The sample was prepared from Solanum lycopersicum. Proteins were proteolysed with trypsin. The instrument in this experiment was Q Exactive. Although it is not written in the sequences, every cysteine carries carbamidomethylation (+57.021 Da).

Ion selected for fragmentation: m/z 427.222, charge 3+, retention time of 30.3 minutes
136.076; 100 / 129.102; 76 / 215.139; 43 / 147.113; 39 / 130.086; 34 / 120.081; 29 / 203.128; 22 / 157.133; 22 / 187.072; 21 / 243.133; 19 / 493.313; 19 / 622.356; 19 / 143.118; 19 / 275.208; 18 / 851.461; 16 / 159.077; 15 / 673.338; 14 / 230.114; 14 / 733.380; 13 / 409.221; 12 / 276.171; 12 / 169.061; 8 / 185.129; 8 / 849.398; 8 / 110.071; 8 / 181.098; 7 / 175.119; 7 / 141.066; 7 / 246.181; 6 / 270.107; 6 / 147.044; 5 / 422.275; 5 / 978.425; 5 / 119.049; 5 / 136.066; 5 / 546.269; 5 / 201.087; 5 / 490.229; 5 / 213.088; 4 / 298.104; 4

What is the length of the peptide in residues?
11 residues.

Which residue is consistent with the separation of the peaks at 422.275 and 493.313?
Subtraction gives 71.038, which matches the residue mass of alanine (A) (71.037).

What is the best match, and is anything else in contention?
* LEGETQEAFKK - 0.99

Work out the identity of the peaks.
120.081 immonium F; 129.102 y1-H2O; 130.086 y1-NH3; 147.113 y1; 203.128 y3-NH3++; 215.139 a2; 243.133 b2; 275.208 y2; 422.275 y3; 493.313 y4; 622.356 y5; 851.461 y7

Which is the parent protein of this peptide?
Translationally-controlled tumor protein homolog (TCTP, Q6DUX3), residues 102 to 112 (other genes whose proteins hold it: 1).